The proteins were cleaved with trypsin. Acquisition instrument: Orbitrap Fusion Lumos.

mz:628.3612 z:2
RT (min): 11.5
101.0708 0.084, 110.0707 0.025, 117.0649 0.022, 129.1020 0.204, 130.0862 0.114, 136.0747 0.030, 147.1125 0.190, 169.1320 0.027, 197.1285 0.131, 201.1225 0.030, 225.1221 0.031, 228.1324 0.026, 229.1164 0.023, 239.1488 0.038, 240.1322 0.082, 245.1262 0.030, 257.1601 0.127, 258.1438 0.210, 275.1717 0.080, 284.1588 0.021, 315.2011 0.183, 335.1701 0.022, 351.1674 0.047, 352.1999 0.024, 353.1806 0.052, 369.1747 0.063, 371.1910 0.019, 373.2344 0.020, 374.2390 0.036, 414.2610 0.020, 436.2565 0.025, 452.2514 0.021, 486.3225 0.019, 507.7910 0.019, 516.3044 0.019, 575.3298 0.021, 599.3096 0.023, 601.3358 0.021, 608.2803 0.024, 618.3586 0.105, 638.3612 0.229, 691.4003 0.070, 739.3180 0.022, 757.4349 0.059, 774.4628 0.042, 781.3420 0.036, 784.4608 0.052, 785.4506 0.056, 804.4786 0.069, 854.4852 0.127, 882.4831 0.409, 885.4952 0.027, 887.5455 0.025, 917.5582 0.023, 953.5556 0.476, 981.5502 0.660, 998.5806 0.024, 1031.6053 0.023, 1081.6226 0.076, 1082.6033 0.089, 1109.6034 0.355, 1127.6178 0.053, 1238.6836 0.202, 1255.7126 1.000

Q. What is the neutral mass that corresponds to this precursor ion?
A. Applying (m/z − 1.00728) × 2 yields 1254.708 Da.

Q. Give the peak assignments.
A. y1 (147.1125); y2 (275.1717); y3 (374.2390); y5 (618.3586); y6 (774.4628); y7 (887.5455); y9 (1031.6053); y9 2+ (516.3044); b2 (225.1221); b4 (369.1747); b6 (638.3612); b8 (882.4831); b9 (981.5502); b10 (1109.6034); y1-H2O (129.1020); y1-NH3 (130.0862); y2-H2O (257.1601); y2-NH3 (258.1438); y5-NH3 (601.3358); y6-NH3 (757.4349); y9-NH3 2+ (507.7910); b4-H2O (351.1674); a2 (197.1285); a8 (854.4852); a9 (953.5556); p (1255.7126); int. SL (201.1225); int. VQ (228.1324); int. PF (245.1262); imm(Q) (101.0708)

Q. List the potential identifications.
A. (pyro)-QIGSLRPFVQK, 99%

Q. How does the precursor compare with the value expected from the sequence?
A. Calculated m/z 628.3615 implies an error of -0.5 ppm.